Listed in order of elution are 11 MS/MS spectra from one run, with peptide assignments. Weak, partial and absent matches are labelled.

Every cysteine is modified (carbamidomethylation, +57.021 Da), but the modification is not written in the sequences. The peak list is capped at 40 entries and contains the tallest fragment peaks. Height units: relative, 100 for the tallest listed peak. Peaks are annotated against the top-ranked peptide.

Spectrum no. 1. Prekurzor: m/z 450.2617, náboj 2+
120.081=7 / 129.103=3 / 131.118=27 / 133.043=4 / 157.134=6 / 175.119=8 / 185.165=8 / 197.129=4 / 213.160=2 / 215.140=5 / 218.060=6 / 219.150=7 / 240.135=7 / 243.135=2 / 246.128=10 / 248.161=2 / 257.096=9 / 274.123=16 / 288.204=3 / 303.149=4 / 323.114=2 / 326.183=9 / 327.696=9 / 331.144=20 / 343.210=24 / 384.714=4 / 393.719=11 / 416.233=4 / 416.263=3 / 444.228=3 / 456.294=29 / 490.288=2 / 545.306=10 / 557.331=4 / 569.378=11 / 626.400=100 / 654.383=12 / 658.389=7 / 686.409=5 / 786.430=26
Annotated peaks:
175.119 → y(1) +R
343.210 → y(3) +PA
456.294 → y(4) +L
569.378 → y(5) +I
626.400 → y(6) +G
786.430 → y(7) +C
393.719 → y(7)^2
274.123 → b(2) +LC
331.144 → b(3) +G
444.228 → b(4) +I
326.183 → y(3)-NH3
246.128 → a(2)
303.149 → a(3)
416.233 → a(4)
218.060 → int. CG
133.043 → Imm-C(cam)
Proposed sequence: LCGILPAR (confidence 0.99)
Modified residues: only the fixed ones; Theoretical neutral mass: 898.5059 Da; Protein's organism: Cricetulus griseus; Precursor neutral mass: 898.509 Da; Order taken from the database: P6-A7

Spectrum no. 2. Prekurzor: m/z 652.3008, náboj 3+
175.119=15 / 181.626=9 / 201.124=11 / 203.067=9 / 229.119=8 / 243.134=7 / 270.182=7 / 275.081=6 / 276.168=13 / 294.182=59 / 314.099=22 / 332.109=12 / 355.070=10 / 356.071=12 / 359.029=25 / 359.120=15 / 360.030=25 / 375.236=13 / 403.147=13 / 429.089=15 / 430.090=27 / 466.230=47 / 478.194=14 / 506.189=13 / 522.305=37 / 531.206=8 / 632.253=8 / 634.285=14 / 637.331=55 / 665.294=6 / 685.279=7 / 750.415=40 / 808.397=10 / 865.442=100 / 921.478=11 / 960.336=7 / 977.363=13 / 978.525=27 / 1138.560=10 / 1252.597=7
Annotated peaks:
175.119 → y(1) +R
276.168 → y(2) +T
375.236 → y(3) +V
522.305 → y(4) +F
637.331 → y(5) +D
750.415 → y(6) +L
865.442 → y(7) +D
978.525 → y(8) +L
1138.560 → y(9) +C
1252.597 → y(10) +N
203.067 → b(2) +DS
332.109 → b(3) +E
403.147 → b(4) +A
531.206 → b(5) +Q
632.253 → b(6) +T
977.363 → b(9) +ANC
314.099 → b(3)-H2O
685.279 → b(7)-H2O
960.336 → b(9)-NH3
201.124 → int. VT
229.119 → int. LD
275.081 → int. NC
Proposed sequence: DSEAQTANCLDLDFVTR (confidence 0.99)
Modified residues: only the fixed ones; Theoretical neutral mass: 1953.8738 Da; Protein's organism: Cricetulus griseus; Precursor neutral mass: 1953.881 Da; Order taken from the database: D1-S2

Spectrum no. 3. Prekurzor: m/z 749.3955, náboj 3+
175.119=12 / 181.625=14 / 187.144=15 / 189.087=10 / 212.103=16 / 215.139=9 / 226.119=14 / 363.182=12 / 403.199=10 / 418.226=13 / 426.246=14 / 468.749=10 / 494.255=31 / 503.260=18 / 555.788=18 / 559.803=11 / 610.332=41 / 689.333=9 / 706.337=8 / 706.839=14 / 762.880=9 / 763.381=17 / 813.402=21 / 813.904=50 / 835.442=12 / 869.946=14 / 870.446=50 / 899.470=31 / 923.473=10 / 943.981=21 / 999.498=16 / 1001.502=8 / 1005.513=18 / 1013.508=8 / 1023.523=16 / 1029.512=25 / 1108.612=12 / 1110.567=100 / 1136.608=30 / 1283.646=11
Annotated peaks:
689.333 → y(5)
899.470 → y(7) +PI
1013.508 → y(8) +N
1110.567 → y(9) +P
555.788 → y(9)^2
426.246 → b(4)
610.332 → b(6) +PS
835.442 → b(8) +PQ
418.226 → b(8)^2
468.749 → b(9)^2 +T
1023.523 → b(10) +S
1136.608 → b(11) +L
1005.513 → b(10)-H2O
503.260 → b(10)-H2O^2
559.803 → b(11)-H2O^2
1108.612 → a(11)
187.144 → int. IT-CO
189.087 → int. TS
212.103 → int. PN
215.139 → int. IT
226.119 → int. PQ
Proposed sequence: RTPAPSPQTSLPNPITYFMK (confidence 0.90)
Modified residues: none; Theoretical neutral mass: 2245.1565 Da; Protein's organism: Cricetulus griseus; Precursor neutral mass: 2245.165 Da; Order taken from the database: R1-A4, P5-S6, P7-Q8, P14-I15, T16-K20

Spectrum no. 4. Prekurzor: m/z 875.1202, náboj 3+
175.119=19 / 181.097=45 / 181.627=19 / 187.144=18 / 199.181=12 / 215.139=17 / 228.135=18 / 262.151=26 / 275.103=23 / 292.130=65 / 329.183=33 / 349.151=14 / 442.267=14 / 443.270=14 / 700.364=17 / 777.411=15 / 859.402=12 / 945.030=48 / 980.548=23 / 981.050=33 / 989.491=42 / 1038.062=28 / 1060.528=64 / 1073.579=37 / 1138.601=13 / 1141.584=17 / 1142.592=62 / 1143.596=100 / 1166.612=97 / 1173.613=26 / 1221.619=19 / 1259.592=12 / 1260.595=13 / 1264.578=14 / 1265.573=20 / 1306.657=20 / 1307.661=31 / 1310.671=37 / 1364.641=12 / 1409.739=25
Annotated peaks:
175.119 → y(1) +R
262.151 → y(2) +S
777.411 → y(7)
989.491 → y(9) +PD
1060.528 → y(10) +A
1173.613 → y(11) +I
1310.671 → y(12) +H
1409.739 → y(13) +V
945.030 → y(18)^2
980.548 → y(19)^2 +A
1038.062 → y(20)^2 +D
1166.612 → y(23)^2 +GEA
292.130 → b(2) +YQ
349.151 → b(3) +G
275.103 → b(2)-NH3
187.144 → int. LT-CO
215.139 → int. LT
981.050 → y(19)^2 iso1
Proposed sequence: YQGEADAPVALVVHIAPDSVLTDSR (confidence 0.99)
Modified residues: none; Theoretical neutral mass: 2622.3289 Da; Protein's organism: Cricetulus griseus; Precursor neutral mass: 2622.339 Da; Order taken from the database: Y1-Q2, E4-A5, P8-V12, P17-D18, S19-D23

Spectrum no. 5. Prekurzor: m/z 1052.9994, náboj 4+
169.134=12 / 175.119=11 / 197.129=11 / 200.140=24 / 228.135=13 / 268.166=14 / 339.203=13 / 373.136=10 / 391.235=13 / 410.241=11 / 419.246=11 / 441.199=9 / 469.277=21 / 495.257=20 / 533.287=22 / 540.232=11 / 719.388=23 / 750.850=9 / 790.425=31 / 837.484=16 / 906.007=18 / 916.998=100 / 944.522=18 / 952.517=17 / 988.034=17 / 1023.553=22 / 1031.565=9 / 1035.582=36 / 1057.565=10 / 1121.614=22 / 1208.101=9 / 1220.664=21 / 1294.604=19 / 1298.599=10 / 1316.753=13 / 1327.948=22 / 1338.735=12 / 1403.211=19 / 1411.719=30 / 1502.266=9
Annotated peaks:
175.119 → y(1) +R
533.287 → y(5)
719.388 → y(7) +SV
790.425 → y(8) +A
1031.565 → y(10) +QL
1298.599 → y(23)^2
1327.948 → y(36)^3
228.135 → b(2) +NL
750.850 → b(14)^2
200.140 → a(2)
373.136 → int. QED
Proposed sequence: NLTANGVASREEEEISELQEDDRDQFSDQLASVGMLGR (confidence 0.60); or other (confidence 0.40)
Precursor neutral mass: 4207.968 Da

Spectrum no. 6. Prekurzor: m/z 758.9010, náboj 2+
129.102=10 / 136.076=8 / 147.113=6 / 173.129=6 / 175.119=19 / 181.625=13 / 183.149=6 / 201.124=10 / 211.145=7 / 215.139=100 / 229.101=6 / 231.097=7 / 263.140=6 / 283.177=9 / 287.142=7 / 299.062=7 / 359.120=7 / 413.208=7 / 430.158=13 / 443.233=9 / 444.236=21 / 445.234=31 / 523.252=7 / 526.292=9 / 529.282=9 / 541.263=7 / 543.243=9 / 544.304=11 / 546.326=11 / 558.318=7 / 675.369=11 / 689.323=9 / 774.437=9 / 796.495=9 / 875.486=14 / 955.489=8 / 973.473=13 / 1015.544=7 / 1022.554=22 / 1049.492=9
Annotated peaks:
147.113 → y(1) +K
1015.544 → y(8)
129.102 → y(1)-H2O
Proposed sequence: TGITEWLEPLETK (confidence 0.45); or PLTEWLTTENRR at M+1 (confidence 0.10); or other (confidence 0.45)
Different peptides fit this precursor.
Precursor neutral mass: 1515.787 Da
Probable co-eluting peptide: NPLSEPLNDCIFTVEGAGLTK (3+), giving b(5) 541.263, y(6) 546.326, y(7) 675.369, y(8) 774.437, y(9) 875.486, y(10) 1022.554

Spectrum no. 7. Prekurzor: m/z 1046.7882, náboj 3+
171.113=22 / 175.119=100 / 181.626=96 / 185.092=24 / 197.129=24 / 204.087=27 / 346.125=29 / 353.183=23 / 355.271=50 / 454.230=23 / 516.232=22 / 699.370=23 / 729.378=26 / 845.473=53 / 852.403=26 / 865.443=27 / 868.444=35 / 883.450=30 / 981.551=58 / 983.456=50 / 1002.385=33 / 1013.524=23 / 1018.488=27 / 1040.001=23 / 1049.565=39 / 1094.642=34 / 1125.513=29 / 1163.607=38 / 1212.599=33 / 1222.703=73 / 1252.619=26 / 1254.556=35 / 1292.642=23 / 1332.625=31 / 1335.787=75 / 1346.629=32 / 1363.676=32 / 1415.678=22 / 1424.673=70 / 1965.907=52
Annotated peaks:
175.119 → y(1) +R
845.473 → y(7)
1049.565 → y(9) +GF
1163.607 → y(10) +N
1292.642 → y(11) +E
1363.676 → y(12) +A
171.113 → b(2) +AV
516.232 → b(5) +TED
346.125 → int. TED
Proposed sequence: AVTEDPEEADEEESDEAENGFSLEEVLR (confidence 0.90)
Modified residues: none; Theoretical neutral mass: 3137.3320 Da; Protein's organism: Cricetulus griseus; Precursor neutral mass: 3137.343 Da; Order taken from the database: A1-V2, T3-D5, P6-E16, G20-F21, S22-L27

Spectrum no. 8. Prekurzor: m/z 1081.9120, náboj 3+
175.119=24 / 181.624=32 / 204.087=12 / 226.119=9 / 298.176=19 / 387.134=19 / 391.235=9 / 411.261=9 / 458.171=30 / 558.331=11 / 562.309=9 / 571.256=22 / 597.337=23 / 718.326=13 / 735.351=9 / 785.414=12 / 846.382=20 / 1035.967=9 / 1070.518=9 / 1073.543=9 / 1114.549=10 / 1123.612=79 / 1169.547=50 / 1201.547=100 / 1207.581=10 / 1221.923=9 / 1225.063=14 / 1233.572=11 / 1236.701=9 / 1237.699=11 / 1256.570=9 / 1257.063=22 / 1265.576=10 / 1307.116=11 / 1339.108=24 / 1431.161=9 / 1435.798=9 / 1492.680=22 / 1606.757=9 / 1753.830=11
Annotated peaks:
175.119 → y(1) +R
597.337 → y(5)
785.414 → y(7) +ST
1123.612 → y(10) +PQI
562.309 → y(10)^2
1236.701 → y(11) +L
1435.798 → y(13) +QA
1237.699 → y(11) iso1
Proposed sequence: CAATNAAGTTQSHVLLLVQALPQISTPPEVR (confidence 0.60); or other (confidence 0.40)
Precursor neutral mass: 3242.714 Da

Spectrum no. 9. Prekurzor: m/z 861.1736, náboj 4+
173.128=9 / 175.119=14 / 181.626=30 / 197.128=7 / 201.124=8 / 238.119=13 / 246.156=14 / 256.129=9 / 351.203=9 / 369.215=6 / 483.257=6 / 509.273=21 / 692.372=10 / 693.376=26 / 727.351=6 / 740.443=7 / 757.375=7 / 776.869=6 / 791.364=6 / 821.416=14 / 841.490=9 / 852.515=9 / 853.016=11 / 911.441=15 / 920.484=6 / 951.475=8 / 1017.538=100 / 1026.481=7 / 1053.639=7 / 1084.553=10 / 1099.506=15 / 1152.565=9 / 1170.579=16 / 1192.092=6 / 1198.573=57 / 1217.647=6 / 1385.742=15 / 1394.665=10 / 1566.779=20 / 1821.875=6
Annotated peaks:
1026.481 → b(10)
1394.665 → b(14)
692.372 → y(6)-H2O
776.869 → y(13)-NH3^2
Proposed sequence: GHSLGETLACLPSAVQPGPSLSQEEWESLFSK (confidence 0.60); or other (confidence 0.40)
Precursor neutral mass: 3440.665 Da

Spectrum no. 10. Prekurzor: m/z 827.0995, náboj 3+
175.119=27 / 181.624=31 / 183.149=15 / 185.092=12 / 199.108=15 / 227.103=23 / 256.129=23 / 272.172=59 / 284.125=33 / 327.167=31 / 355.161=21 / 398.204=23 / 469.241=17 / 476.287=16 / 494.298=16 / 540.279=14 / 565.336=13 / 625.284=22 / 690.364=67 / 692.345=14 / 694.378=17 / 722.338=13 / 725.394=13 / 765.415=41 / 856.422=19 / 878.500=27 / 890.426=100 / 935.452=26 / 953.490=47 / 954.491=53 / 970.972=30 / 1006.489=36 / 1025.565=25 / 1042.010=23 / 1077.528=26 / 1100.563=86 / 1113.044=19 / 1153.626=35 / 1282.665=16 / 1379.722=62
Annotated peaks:
494.298 → y(4)
565.336 → y(5) +A
694.378 → y(6) +E
765.415 → y(7) +A
878.500 → y(8) +L
1025.565 → y(9) +F
1153.626 → y(11) +GA
1282.665 → y(12) +E
1379.722 → y(13) +P
690.364 → y(13)^2
625.284 → b(6)
722.338 → b(7) +P
890.426 → b(9) +PA
1100.563 → b(11) +PL
476.287 → y(4)-H2O
185.092 → int. PS
199.108 → int. EP-CO
227.103 → int. EP
284.125 → int. PEG
355.161 → int. PEGA
Proposed sequence: VPSEPDPPAPLPEGAFLAEASFLK (confidence 0.99)
Modified residues: none; Theoretical neutral mass: 2478.2682 Da; Precursor neutral mass: 2478.277 Da; Order taken from the database: V1-D6, P8-A9, P10-L11, G14-A15, S21-K24

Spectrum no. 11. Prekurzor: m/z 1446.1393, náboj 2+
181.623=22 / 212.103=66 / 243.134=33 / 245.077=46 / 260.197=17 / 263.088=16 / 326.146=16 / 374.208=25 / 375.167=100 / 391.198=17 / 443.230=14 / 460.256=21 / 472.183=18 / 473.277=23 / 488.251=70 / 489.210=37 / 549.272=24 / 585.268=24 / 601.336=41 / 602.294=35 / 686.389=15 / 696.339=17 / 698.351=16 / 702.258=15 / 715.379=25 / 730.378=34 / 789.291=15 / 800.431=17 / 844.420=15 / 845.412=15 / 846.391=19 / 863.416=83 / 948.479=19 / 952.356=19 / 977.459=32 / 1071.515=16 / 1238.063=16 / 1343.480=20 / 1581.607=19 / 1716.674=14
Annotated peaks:
263.088 → y(2) +ED
863.416 → y(7)
977.459 → y(8) +N
1343.480 → b(12)
1716.674 → b(15) +PYL
245.077 → y(2)-H2O
845.412 → y(7)-H2O
846.391 → y(7)-NH3
702.258 → b(7)-H2O
789.291 → b(8)-H2O
952.356 → b(9)-H2O
326.146 → int. NPN
374.208 → int. PYL
375.167 → int. PNY
391.198 → int. NYL
473.277 → int. PYLV
488.251 → int. PNYL
489.210 → int. NPNY
601.336 → int. PNYLL
686.389 → int. PYLVVN
730.378 → int. PNYLLE
Proposed sequence: GSTEESESYEEDPYLVVNPNYLLED (confidence 0.60); or other (confidence 0.40)
Precursor neutral mass: 2890.264 Da

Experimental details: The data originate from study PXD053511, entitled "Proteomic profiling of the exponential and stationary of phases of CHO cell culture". In terms of species, the sample is from Cricetulus griseus. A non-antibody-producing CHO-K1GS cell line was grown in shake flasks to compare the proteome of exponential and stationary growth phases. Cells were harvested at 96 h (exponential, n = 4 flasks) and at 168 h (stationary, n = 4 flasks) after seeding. Recorded for this sample: strain: CHO-K1GS (non-antibody producing); material: cell pellet; medium: CD FortiCHO with 4 mM L-glutamine; treatment: cycloheximide before harvest; dose: 100 µg/ml for 5 min; time: 96 h (exponential phase). Digestion protease: trypsin. Setup: Orbitrap Eclipse, HCD.